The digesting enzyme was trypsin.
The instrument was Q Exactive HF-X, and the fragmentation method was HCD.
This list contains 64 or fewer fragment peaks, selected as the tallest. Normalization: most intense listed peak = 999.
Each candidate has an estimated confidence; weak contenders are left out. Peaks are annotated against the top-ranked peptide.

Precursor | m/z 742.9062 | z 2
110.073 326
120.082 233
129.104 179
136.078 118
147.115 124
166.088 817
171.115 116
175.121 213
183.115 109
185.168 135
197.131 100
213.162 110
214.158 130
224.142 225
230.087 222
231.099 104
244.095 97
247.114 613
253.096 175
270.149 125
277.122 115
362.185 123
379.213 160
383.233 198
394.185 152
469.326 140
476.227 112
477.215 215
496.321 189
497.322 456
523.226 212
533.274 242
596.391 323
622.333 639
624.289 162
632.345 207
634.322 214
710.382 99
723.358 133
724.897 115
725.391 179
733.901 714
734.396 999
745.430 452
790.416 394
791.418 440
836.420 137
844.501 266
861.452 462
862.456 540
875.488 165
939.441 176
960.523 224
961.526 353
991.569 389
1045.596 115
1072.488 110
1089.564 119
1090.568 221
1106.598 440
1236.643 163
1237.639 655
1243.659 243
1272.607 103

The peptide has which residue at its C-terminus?
R, that is, arginine.

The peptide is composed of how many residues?
Residues: 13.

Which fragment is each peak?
{"immonium H": 110.07, "immonium F": 120.08, "y1": 175.12, "int VL-CO": 185.17, "int VL": 213.16, "a2": 214.16, "b2-H2O": 224.14, "int HD": 253.10, "b3-NH3": 362.19, "b3": 379.21, "b4-H2O": 476.23, "b4-NH3": 477.22, "y5": 533.27, "y11²⁺": 622.33, "b5-NH3": 624.29, "y6": 632.35, "b6-NH3": 723.36, "precursor-H2O²⁺": 733.90, "precursor-NH3²⁺": 734.40, "y7": 745.43, "y8": 844.50, "y9": 991.57, "y10-NH3": 1089.56, "y10": 1106.60, "y11": 1243.66}

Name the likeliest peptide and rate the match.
{"QLHDFVLVSEAAR": "99%"}

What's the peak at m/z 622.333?
Peak at m/z 622.333, assigned y11²⁺: the last 11 residues (HDFVLVSEAAR), charge 2+.

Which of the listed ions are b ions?
b3.

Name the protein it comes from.
Threonylcarbamoyl-AMP synthase (KII88_08925, A0AB35G1F5, Leuconostoc gelidum), residues 68 to 80.